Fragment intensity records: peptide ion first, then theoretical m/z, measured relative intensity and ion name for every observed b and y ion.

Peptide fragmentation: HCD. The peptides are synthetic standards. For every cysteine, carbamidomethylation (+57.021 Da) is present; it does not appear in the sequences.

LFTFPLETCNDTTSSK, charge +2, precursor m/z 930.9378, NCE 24
147.113 10 y1
234.145 20 y2
261.160 200 b2
321.177 40 y3
362.207 350 b3
422.225 30 y4
509.276 90 b4
523.272 30 y5
606.329 30 b5
638.299 20 y6
676.804 789 y12(2+)
719.413 30 b6
750.338 360 y13(2+)
752.342 30 y7
800.862 140 y14(2+)
848.455 30 b7
874.396 40 y15(2+)
912.373 80 y8
949.503 10 b8
1013.420 220 y9
1142.463 140 y10
1255.547 90 y11
1352.600 999 y12
1499.668 60 y13
1600.716 60 y14

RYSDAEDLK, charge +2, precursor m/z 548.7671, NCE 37
147.113 440 y1
260.197 400 y2
320.172 10 b2
375.224 40 y3
407.204 20 b3
522.231 320 b4
575.304 30 y5
593.268 140 b5
722.310 160 b6
837.337 999 b7
950.421 50 b8

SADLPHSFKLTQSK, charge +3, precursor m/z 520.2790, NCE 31
147.113 60 y1
159.076 320 b2
234.145 70 y2
274.103 330 b3
362.203 20 y3
387.187 10 b4
463.251 80 y4
469.769 30 y8(2+)
538.298 240 y9(2+)
576.335 70 y5
586.825 999 y10(2+)
643.367 190 y11(2+)
700.880 689 y12(2+)
704.430 40 y6
736.399 160 y13(2+)
851.499 50 y7
938.531 180 y8
1075.589 50 y9
1172.642 40 y10

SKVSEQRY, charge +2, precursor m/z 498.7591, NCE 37
182.081 220 y1
216.134 380 b2
315.203 170 b3
338.182 40 y2
455.243 40 y7(2+)
466.241 320 y3
595.283 110 y4
682.315 939 y5
781.384 999 y6

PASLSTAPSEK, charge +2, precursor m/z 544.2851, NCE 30
147.113 240 y1
169.097 589 b2
256.129 430 b3
276.155 60 y2
363.187 70 y3
369.213 110 b4
456.245 80 b5
460.240 819 y4
531.277 140 y5
628.330 60 b7
719.357 749 y7
832.441 270 y8
919.473 999 y9
990.510 529 y10